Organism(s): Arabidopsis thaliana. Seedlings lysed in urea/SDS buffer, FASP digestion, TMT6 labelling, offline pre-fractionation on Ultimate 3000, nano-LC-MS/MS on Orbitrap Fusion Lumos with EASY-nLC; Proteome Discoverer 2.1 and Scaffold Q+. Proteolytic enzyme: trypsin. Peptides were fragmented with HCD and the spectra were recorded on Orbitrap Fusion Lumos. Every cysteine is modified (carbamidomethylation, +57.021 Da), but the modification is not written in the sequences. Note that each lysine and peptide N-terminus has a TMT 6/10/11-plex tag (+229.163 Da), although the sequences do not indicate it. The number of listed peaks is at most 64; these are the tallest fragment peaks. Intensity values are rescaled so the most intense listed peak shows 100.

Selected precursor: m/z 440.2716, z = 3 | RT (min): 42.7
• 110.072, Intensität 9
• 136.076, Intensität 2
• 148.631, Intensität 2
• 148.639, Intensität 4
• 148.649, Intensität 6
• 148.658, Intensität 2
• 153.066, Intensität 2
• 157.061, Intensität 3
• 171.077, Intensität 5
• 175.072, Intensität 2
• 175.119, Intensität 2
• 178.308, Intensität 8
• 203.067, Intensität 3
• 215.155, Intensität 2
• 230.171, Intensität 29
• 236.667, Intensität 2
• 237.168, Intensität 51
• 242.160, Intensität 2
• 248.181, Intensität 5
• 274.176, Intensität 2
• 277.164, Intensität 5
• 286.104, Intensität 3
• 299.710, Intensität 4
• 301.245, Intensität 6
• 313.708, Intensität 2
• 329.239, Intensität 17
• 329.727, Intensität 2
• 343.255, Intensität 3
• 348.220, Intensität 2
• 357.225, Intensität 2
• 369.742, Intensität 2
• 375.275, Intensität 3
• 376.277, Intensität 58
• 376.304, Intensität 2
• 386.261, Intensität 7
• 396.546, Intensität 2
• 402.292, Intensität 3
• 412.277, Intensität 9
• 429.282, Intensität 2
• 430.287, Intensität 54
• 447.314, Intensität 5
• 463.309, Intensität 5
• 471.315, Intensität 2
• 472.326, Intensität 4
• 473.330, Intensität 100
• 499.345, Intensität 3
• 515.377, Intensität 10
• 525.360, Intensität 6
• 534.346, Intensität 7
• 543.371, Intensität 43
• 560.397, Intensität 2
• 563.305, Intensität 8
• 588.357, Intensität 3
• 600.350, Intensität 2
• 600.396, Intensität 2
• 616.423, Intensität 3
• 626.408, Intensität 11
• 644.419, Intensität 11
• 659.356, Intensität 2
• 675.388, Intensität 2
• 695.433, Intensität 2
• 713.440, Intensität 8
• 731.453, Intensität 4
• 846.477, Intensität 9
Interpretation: VTLTSDPK
Estimated confidence: 99%
PTMs: only the fixed ones; Molecular formula: C53[13C]8H105N11[15N]2O18; Monoisotopic mass: 1317.7910 Da; Error: +1.5 ppm; Intensity explained: 75%; Bonds covered: 7 of 7; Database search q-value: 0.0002; Source protein: Ubiquitin-fold modifier 1 (At1g77710, Q9CA23); Position in protein: 11-18
Fragment ions:
• 110.072, Intensität 9 ?
• 136.076, Intensität 2 ?
• 148.631, Intensität 2 ?
• 148.639, Intensität 4 ?
• 148.649, Intensität 6 ?
• 148.658, Intensität 2 ?
• 153.066, Intensität 2 ?
• 157.061, Intensität 3 ?
• 171.077, Intensität 5 ?
• 175.072, Intensität 2 SD-CO internal
• 175.119, Intensität 2 ?
• 178.308, Intensität 8 ?
• 203.067, Intensität 3 SD internal
• 215.155, Intensität 2 ?
• 230.171, Intensität 29 intact tag
• 236.667, Intensität 2 ?
• 237.168, Intensität 51 y2++
• 242.160, Intensität 2 ?
• 248.181, Intensität 5 ?
• 274.176, Intensität 2 ?
• 277.164, Intensität 5 ?
• 286.104, Intensität 3 ?
• 299.710, Intensität 4 ?
• 301.245, Intensität 6 a1
• 313.708, Intensität 2 ?
• 329.239, Intensität 17 b1
• 329.727, Intensität 2 ?
• 343.255, Intensität 3 ?
• 348.220, Intensität 2 ?
• 357.225, Intensität 2 ?
• 369.742, Intensität 2 ?
• 375.275, Intensität 3 ?
• 376.277, Intensität 58 y1
• 376.304, Intensität 2 ?
• 386.261, Intensität 7 ?
• 396.546, Intensität 2 ?
• 402.292, Intensität 3 a2
• 412.277, Intensität 9 b2-H2O
• 429.282, Intensität 2 ?
• 430.287, Intensität 54 b2
• 447.314, Intensität 5 ?
• 463.309, Intensität 5 ?
• 471.315, Intensität 2 ?
• 472.326, Intensität 4 ?
• 473.330, Intensität 100 y2
• 499.345, Intensität 3 ?
• 515.377, Intensität 10 a3
• 525.360, Intensität 6 b3-H2O
• 534.346, Intensität 7 ?
• 543.371, Intensität 43 b3
• 560.397, Intensität 2 ?
• 563.305, Intensität 8 ?
• 588.357, Intensität 3 y3
• 600.350, Intensität 2 ?
• 600.396, Intensität 2 ?
• 616.423, Intensität 3 a4
• 626.408, Intensität 11 b4-H2O
• 644.419, Intensität 11 b4
• 659.356, Intensität 2 ?
• 675.388, Intensität 2 y4
• 695.433, Intensität 2 ?
• 713.440, Intensität 8 b5-H2O
• 731.453, Intensität 4 b5
• 846.477, Intensität 9 b6